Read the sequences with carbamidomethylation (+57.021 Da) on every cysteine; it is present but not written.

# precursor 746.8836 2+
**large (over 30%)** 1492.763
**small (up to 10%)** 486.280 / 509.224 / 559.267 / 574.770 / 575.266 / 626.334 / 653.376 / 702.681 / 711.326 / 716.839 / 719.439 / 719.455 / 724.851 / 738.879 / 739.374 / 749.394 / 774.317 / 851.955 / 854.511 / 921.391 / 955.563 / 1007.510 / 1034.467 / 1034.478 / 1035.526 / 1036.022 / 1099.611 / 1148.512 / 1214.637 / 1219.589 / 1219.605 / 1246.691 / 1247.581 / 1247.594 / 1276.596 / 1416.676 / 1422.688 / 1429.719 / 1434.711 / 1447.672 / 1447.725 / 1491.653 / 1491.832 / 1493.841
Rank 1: MDRQGADFLNVVK, confident, 99%
Molecular formula: C64H105N19O20S
Calculated mass: 1491.7504 Da
Backbone bonds with an ion: 6 of 12
Organism: Chryseobacterium nematophagum
Precursor neutral mass: 1491.753 Da
Marked peaks: 509.224 -> b9-NH3++; 574.770 -> b10++; 719.439 -> y6; 774.317 -> b7; 921.391 -> b8; 1034.478 -> b9; 1148.512 -> b10; 1219.589 -> a11; 1246.691 -> y11; 1247.581 -> b11; 1492.763 -> prec

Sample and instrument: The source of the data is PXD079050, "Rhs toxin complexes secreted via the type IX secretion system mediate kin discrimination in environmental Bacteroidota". Organism: Chryseobacterium nematophagum. The sample: material: culture supernatant (secreted proteins); genotype: wild type; time: overnight culture; extract: TCA precipitation. Protease used: trypsin. Measured on timsTOF HT.